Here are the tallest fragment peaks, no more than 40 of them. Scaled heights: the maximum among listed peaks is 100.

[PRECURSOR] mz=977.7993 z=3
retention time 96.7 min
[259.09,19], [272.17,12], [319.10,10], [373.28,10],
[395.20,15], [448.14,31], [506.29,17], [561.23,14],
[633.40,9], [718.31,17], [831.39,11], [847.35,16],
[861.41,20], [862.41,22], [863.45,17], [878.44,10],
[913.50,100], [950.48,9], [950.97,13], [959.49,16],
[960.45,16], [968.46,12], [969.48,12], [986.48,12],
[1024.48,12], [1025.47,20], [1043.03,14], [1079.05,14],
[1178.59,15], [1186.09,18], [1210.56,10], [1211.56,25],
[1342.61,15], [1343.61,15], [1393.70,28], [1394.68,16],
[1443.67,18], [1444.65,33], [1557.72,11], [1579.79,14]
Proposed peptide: [Acetyl]-M[Oxidation]EELSQALASSFSVSQDLNSTAAPHPR - very likely
PTMs: acetylation on the N-terminus and oxidation on M1 | Theoretical neutral mass: 2930.3716 Da | Precursor error: +1.5 ppm | Bonds covered: 12 of 26 | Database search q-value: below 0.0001 | Protein: Snurportin-1 (SNUPN, O95149) | Order taken from the database: M1-E2, S5-A7, S10-F12, S13-V14, S15-Q16, D17-L18, N19-A23, P24-H25, P26-R27
Fragment ions: 272.17 = y2 +PR, 506.29 = y4 +PH, 950.48 = y9, 1178.59 = y11 +DL, 1393.70 = y13 +SQ, 1579.79 = y15 +SV, 950.97 = y18^2 +SSF, 986.48 = y19^2 +A, 1043.03 = y20^2 +L, 1186.09 = y23^2 +SQA, 319.10 = b2 +[Acetyl]-M[Oxidation]E, 448.14 = b3 +E, 561.23 = b4 +L, 847.35 = b7 +SQA

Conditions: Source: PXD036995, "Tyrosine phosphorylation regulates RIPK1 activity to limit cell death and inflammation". Sample from Homo sapiens. Experimental condition: strain: HEK293T; material: cells; genotype: overexpression of Flag-tagged human RIPK1; treatment: anti-Flag pull-down of Flag-RIPK1; extract: anti-Flag immunoprecipitate, in-gel tryptic digest. Peptides were generated by digestion with trypsin. The fragmentation method was HCD, and the measurements were made on Orbitrap Fusion.